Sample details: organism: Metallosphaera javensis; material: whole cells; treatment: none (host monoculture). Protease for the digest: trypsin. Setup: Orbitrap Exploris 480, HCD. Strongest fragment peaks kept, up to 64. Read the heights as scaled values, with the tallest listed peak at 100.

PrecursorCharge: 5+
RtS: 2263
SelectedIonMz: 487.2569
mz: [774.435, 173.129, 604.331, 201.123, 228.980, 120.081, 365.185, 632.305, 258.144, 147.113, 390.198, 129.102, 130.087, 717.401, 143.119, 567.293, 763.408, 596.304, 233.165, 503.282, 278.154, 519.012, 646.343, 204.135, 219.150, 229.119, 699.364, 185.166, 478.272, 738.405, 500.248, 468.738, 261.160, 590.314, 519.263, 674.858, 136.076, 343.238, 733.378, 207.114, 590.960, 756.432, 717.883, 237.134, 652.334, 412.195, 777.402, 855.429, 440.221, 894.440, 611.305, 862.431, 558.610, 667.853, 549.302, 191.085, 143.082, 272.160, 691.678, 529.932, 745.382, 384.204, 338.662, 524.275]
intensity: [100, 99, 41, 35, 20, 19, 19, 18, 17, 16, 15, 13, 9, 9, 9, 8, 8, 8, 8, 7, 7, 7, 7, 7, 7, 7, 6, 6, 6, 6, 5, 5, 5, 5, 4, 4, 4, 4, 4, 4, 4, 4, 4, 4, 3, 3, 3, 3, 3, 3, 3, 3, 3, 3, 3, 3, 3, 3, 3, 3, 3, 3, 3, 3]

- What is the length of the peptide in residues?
  It contains 23 residues.

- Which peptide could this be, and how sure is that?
  LFVHSTGHGVGIEVHESPAISMK
Certainty: highly likely, 90%

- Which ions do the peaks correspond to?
  147.11: y1
278.15: y2
365.19: y3
478.27: y4
549.30: y5
733.38: y7
862.43: y8
500.25: y9++
699.36: y13++
777.40: y15++
691.68: y20+++
261.16: b2
440.22: b8++
468.74: b9++
667.85: b13++
524.28: b15+++
567.29: b16+++
596.30: b17+++
652.33: b19+++
129.10: y1-H2O
130.09: y1-NH3
233.17: a2
272.16: int(AIS)
384.20: int(FVH)
120.08: imm F
Likely co-fragmented peptide: SLGITIGEGK (2+), giving b2 201.12, y2 204.14, b3 258.14, y4 390.20, y5 503.28, y6 604.33, y8 774.44